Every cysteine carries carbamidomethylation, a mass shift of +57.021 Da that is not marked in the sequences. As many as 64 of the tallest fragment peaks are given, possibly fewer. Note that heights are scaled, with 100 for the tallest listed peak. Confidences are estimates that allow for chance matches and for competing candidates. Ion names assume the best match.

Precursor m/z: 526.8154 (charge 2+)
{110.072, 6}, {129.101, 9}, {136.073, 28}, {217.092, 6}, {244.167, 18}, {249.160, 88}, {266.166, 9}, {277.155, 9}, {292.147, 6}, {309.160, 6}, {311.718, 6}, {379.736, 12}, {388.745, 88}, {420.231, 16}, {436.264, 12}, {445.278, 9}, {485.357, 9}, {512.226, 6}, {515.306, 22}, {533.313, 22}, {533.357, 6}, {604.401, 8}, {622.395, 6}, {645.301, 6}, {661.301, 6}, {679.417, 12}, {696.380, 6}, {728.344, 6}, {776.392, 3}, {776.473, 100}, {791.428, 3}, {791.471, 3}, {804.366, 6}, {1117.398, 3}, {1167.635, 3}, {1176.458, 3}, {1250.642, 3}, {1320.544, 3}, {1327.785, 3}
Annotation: 244.167 (y2 +PK); 622.395 (y5 +HKL); 679.417 (y6 +G); 776.473 (y7 +P); 388.745 (y7^2); 445.278 (y8^2 +L); 277.155 (b2 +YL); 696.380 (b6); 129.101 (y1-18); 791.471 (b7-18); 249.160 (a2); 420.231 (internal PGHK); 436.264 (internal GHKL); 533.313 (internal PGHKL); 110.072 (immonium H); 136.073 (immonium Y)
Ranking:
1. YLPGHKLPK (almost certain)
Elemental formula: C51H81N13O11 | Calculated mass: 1051.6179 Da | Explained intensity: 75% | Backbone bonds with an ion: 6 of 8 | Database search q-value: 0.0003 | Neutral mass: 1051.616 Da

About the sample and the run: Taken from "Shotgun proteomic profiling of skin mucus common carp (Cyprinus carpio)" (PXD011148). Origin (species): Cyprinus carpio. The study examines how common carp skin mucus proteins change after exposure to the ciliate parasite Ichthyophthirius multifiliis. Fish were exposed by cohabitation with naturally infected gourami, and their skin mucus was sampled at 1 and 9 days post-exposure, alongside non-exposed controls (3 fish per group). Conditions of this sample: material: skin mucus; treatment: Ichthyophthirius multifiliis exposure by cohabitation; time: 9 days post-exposure; group: exposed 9 days. Proteins were proteolysed with trypsin. Spectrometer: TripleTOF 5600.